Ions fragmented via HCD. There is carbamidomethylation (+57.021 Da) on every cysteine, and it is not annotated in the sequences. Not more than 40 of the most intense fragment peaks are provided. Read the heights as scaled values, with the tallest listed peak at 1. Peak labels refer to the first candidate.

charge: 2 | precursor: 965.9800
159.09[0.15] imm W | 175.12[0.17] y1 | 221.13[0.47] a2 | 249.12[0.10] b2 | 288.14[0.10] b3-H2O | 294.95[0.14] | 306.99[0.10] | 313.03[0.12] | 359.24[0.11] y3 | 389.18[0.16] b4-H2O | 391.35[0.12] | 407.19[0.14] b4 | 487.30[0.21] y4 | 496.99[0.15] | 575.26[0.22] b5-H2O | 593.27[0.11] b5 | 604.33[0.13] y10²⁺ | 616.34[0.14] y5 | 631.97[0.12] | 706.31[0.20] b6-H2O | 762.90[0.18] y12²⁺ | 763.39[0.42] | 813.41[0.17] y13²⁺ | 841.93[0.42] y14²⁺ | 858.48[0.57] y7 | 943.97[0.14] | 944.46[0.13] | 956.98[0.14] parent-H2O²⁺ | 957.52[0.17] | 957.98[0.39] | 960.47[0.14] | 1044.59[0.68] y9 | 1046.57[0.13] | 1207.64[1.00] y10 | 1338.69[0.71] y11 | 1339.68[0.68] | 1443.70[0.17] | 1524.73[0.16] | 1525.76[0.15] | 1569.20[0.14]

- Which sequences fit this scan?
  1. TFGTWMYSVNKEQLAR, 99%

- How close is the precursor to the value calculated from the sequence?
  +2.4 ppm, based on a calculated m/z of 965.9776.

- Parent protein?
  Baculoviral IAP repeat-containing protein 8 (BIRC8, Q96P09), residues 10 to 25.

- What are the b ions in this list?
  b2, b4 and b5.

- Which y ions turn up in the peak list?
  y1, y3, y4, y5, y7, y9, y10, y11, y12, y13 and y14.